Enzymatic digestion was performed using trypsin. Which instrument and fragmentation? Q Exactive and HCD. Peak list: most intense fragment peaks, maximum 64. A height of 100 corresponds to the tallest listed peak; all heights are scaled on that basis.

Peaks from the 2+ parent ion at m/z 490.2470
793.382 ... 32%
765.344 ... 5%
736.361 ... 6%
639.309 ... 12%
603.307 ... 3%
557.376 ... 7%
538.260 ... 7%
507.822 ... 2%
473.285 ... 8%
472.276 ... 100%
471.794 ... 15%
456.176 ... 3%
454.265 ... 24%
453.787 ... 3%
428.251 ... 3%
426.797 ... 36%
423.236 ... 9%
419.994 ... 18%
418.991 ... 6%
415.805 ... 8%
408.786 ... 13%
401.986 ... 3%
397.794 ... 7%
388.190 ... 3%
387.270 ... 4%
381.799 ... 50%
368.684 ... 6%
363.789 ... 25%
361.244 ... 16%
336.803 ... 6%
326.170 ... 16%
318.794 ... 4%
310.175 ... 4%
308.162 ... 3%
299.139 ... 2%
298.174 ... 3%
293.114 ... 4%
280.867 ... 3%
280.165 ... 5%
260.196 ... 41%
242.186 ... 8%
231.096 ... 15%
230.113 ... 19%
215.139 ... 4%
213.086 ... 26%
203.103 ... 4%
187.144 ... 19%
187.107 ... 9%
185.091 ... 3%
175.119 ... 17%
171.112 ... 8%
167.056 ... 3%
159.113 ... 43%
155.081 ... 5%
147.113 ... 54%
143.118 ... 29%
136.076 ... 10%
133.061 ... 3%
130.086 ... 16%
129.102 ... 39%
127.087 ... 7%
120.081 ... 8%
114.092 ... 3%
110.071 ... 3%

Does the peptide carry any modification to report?
None to report.

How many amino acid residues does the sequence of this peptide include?
Its length is 9 residues.

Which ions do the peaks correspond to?
175.119 -> y1, 423.236 -> y3, 538.260 -> y4, 639.309 -> y5, 736.361 -> y6, 368.684 -> y6++, 793.382 -> y7, 187.107 -> b2, 388.190 -> y7-H2O++, 159.113 -> a2, 120.081 -> immonium F

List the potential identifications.
1. SVGPTDFTR | confident

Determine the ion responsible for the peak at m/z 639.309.
Assignment for m/z 639.309: y5, i.e. the last 5 residues (TDFTR), charge 1+.

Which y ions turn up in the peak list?
y1, y3, y4, y5, y6 and y7.